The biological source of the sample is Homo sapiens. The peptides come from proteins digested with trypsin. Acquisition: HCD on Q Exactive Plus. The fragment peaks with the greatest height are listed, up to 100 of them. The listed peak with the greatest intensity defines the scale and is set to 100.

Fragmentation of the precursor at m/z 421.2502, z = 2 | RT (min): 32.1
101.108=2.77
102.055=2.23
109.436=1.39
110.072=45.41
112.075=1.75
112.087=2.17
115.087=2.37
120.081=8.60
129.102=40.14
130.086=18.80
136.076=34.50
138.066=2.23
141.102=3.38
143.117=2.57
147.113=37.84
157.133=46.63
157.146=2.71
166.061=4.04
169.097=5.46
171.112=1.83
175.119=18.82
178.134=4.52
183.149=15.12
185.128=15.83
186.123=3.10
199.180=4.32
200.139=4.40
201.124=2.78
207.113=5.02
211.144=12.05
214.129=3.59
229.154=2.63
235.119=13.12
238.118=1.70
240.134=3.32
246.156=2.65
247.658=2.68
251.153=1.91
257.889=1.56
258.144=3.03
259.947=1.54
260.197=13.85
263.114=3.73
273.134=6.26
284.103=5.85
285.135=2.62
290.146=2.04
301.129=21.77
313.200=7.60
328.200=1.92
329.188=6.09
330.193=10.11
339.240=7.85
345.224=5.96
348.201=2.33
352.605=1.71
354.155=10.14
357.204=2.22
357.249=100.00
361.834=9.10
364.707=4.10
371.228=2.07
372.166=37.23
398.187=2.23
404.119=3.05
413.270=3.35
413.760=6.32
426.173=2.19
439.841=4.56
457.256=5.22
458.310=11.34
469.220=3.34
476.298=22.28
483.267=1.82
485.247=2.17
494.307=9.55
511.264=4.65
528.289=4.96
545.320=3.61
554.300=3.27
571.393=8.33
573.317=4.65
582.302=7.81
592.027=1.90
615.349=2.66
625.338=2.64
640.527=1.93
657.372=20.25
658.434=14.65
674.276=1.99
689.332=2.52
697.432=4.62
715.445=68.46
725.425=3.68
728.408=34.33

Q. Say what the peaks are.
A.
y1 +K	147.113
y2 +L	260.197
y3 +P	357.249
y4 +H	494.307
y4++	247.658
y5 +Y	657.372
y5++	329.188
y6 +A	728.408
y6++	364.707
b2 +LA	185.128
b4 +YH	485.247
b5 +P	582.302
b6++ +L	348.201
y1-H2O	129.102
y1-NH3	130.086
y3-H2O	339.240
y4-H2O	476.298
a2	157.133
a4	457.256
PL-CO internal	183.149
PL internal	211.144
HP internal	235.119
YH-CO internal	273.134
YH internal	301.129
AYH internal	372.166
AYHP internal	469.220
YHPL internal	511.264
Imm-K	101.108
Imm-H	110.072
Imm-Y	136.076

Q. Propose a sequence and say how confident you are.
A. LAYHPLK
Confidence in the match: very high

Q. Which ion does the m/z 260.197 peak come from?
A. m/z 260.197 represents y2, namely the last 2 residues (LK), charge 1+.

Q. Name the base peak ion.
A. The peak at m/z 357.249 is assigned to y3, which represents the last 3 residues (PLK), charge 1+.

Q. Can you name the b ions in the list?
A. b2, b4, b5 and b6.